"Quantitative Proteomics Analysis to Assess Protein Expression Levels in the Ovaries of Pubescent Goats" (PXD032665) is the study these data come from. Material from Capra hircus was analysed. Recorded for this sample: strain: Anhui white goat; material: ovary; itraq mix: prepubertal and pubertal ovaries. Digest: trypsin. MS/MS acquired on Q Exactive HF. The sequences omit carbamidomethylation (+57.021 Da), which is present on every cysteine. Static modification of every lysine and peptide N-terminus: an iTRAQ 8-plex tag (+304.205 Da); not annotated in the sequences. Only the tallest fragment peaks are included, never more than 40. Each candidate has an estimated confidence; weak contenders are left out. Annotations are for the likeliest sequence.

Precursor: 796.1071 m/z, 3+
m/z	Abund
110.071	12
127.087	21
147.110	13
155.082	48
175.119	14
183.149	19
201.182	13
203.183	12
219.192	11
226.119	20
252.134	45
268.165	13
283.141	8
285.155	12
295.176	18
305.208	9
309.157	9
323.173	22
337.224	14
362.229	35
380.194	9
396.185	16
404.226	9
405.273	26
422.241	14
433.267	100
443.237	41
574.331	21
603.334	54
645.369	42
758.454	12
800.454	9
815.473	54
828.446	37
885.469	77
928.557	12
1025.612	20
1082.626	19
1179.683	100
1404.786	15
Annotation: y1+ +R (175.119) | y4+ +TGA (404.226) | y6+ +GL (574.331) | y7+ +A (645.369) | y8+ +I (758.454) | y9+ +G (815.473) | y10+ +L (928.557) | y11+ +P (1025.612) | y12+ +G (1082.626) | y13+ +P (1179.683) | y16+ +PGA (1404.786) | b1+ +G (362.229) | b2+ +A (433.267) | b4+ +P(ox)G (603.334) | b6+ +PQ (828.446) | b7+ +G (885.469) | a2+ (405.273) | a6+ (800.454) | int. GP-CO (127.087) | int. GP (155.082) | int. PQ (226.119) | int. GPP (252.134) | int. GPL (268.165) | int. GPQ (283.141) | int. GPPG (309.157) | int. PPGA (323.173) | int. PQGP (380.194) | int. P(ox)GPQ (396.185) | int. PGPLG (422.241)
Assignment: GAP(ox)GPQGPPGAPGPLGIAGLTGAR (more likely than not)
Observed mass: 2385.299 Da